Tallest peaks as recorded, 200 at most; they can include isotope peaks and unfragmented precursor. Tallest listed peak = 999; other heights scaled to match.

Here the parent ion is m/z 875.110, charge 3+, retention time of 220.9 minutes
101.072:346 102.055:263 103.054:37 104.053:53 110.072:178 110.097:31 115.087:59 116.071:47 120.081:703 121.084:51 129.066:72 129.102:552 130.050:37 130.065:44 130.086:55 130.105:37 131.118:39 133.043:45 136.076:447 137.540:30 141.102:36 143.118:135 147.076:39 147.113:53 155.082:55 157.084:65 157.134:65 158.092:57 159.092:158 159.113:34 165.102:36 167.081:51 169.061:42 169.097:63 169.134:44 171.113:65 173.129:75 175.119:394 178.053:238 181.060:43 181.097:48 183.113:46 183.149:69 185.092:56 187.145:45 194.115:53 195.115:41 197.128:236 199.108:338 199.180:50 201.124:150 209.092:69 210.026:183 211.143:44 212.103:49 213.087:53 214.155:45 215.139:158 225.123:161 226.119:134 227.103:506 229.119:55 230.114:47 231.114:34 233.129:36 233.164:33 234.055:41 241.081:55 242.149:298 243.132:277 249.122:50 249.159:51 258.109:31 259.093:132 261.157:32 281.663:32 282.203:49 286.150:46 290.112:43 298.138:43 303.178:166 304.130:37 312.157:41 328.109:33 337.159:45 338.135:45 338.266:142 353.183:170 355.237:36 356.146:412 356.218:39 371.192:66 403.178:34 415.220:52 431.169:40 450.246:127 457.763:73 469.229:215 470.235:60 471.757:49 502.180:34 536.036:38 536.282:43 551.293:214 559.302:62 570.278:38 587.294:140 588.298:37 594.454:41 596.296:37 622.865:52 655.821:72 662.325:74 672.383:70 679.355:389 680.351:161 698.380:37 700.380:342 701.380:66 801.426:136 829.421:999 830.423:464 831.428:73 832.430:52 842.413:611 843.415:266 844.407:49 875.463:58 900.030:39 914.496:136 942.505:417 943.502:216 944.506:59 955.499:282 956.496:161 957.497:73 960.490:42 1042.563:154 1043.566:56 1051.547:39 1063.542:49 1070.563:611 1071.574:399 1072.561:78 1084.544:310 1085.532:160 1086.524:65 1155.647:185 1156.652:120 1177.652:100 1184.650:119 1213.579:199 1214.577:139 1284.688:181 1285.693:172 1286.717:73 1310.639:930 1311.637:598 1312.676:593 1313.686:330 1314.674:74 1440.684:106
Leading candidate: MDRALLELQLEPEELYQTFQR as its M+1 isotope
Est. probability: 90%
Mods: none
Calculated mass: 2621.3159 Da
Backbone bonds with an ion: 16 of 20
Species: Homo sapiens
Observed mass: 2622.308 Da (M+1 peak)
Peak assignments: 101.07: immonium Q, 102.06: immonium E, 104.05: immonium M, 120.08: immonium F, 121.08: immonium F isotope, 136.08: immonium Y, 158.09: y1-NH3+, 175.12: y1+, 199.11: int(EP-CO), 209.09: int(EP-H2O), 212.10: int(QT-H2O), 214.16: int(LQ-CO), 215.14: int(LE-CO), 225.12: int(LE-H2O), 227.10: int(EP), 230.11: int(QT), 231.11: int(TF-H2O), 241.08: int(EE-H2O), 242.15: int(LQ), 243.13: int(LE), 249.12: int(TF), 259.09: int(EE), 286.15: y2-NH3+, 303.18: y2+, 338.14: int(EPE-H2O), 353.18: int(ELQ-H2O), 356.15: int(EPE), 356.22: int(LLE), 371.19: int(ELQ), 403.18: b3+, 415.22: b7++, 450.25: y3+, 469.23: int(LEPE), 470.24: int(LEPE) isotope, 471.76: b8++, 551.29: y4+, 559.30: a5+, 587.29: b5+, 588.30: b5+ isotope, 655.82: y10++, 662.33: y5-NH3+, 672.38: a6+, 679.36: y5+, 700.38: b6+, 701.38: b6+ isotope, 801.43: a7+, 829.42: b7+, 830.42: b7+ isotope, 831.43: b7+ 2nd isotope, 832.43: b7+ 3rd isotope, 842.41: y6+, 843.42: y6+ isotope, 942.51: b8+, 943.50: b8+ isotope, 944.51: b8+ 2nd isotope, 955.50: y7+, 956.50: y7+ isotope, 957.50: y7+ 2nd isotope, 1042.56: a9+, 1043.57: a9+ isotope, 1070.56: b9+, 1071.57: b9+ isotope, 1084.54: y8+, 1213.58: y9+, 1214.58: y9+ isotope, 1310.64: y10+, 1311.64: y10+ isotope

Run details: Biological source: Homo sapiens. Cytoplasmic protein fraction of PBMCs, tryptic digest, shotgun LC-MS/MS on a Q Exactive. Protein cleavage by trypsin. Precursor fragmentation: HCD.